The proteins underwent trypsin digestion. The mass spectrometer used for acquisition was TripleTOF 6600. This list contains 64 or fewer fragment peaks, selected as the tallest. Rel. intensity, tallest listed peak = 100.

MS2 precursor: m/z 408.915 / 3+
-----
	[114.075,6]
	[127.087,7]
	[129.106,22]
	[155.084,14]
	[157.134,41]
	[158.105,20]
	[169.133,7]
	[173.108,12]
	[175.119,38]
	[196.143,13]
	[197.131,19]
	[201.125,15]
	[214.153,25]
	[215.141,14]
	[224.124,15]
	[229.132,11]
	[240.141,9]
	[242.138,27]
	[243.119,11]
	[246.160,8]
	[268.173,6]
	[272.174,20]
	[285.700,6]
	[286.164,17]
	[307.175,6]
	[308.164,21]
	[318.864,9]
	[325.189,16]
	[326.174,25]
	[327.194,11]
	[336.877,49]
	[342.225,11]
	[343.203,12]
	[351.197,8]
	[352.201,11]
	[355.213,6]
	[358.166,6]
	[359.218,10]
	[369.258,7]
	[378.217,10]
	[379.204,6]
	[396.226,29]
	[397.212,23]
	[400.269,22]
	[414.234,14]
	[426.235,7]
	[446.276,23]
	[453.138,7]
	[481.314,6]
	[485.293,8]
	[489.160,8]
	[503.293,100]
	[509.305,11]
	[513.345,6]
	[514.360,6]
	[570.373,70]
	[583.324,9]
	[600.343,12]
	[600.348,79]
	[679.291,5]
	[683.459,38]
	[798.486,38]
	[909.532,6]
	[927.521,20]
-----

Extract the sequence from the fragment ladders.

Precursor neutral mass is 1223.723 Da (m/z 408.915, charge state 3+).

y ions, from the C-terminus, starting at water plus a proton (19.018):
y1 175.119: +156.101 = R
y2 272.174: +97.055 = P
y3 400.269: +128.095 = K
y4 513.345: +113.076 = L/I
y5 570.373: +57.028 = G
y6 683.459: +113.086 = L/I
y7 798.486: +115.027 = D
y8 927.521: +129.035 = E
The whole peptide (MH+) lies 297.21 above the last y ion, matching residues not identified by this step

Result: [gap 297.21]EDLGLKPR, incomplete where a mass is shown. Leu and Ile weigh the same, so both are written L.

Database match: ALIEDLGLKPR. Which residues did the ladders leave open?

297.21 Da is ALI, whose residues add up to 297.205.
Its calculated mass is 1223.724 Da, and the precursor gives 1223.723.

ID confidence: secure
Fragment annotation: 175.119 -> y1+; 272.174 -> y2+; 400.269 -> y3+; 513.345 -> y4+; 570.373 -> y5+; 683.459 -> y6+; 342.225 -> y6++; 798.486 -> y7+; 927.521 -> y8+; 909.532 -> y8-H2O+; 157.134 -> a2+